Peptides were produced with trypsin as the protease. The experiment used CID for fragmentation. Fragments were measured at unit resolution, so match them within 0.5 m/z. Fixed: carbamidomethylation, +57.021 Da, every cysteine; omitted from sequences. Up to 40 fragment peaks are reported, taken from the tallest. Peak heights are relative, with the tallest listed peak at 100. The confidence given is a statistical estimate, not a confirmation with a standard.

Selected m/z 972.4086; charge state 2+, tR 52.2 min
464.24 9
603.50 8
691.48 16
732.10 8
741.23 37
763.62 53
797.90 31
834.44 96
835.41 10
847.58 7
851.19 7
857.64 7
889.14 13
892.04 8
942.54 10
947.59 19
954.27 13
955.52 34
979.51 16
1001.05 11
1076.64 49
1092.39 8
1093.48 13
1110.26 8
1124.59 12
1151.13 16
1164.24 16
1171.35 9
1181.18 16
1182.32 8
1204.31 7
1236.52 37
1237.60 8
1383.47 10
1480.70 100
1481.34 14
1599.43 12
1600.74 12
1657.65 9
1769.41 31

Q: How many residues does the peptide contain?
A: The peptide is 16 residues long.

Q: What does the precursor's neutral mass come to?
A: With 1.00728 as the proton mass, (m/z − 1.00728) × 2 = 1942.803 Da.

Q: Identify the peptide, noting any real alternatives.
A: MSMNPFCEIACEEAVR
Est. probability: 0.99

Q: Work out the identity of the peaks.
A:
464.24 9 b4
603.50 8 y5
691.48 16 b6-NH3
732.10 8 y12-H2O(2+)
741.23 37 y12(2+)
763.62 53 y6
797.90 31 y13(2+)
834.44 96 y7
835.41 10 y7 iso1
847.58 7 unassigned
851.19 7 b7-NH3
857.64 7 unassigned
889.14 13 unassigned
892.04 8 unassigned
942.54 10 unassigned
947.59 19 y8
954.27 13 unassigned
955.52 34 unassigned
979.51 16 b8-H2O
1001.05 11 unassigned
1076.64 49 y9
1092.39 8 b9-H2O
1093.48 13 b9-NH3
1110.26 8 b9
1124.59 12 unassigned
1151.13 16 unassigned
1164.24 16 unassigned
1171.35 9 unassigned
1181.18 16 unassigned
1182.32 8 unassigned
1204.31 7 unassigned
1236.52 37 y10
1237.60 8 y10 iso1
1383.47 10 y11
1480.70 100 y12
1481.34 14 unassigned
1599.43 12 b13
1600.74 12 unassigned
1657.65 9 unassigned
1769.41 31 unassigned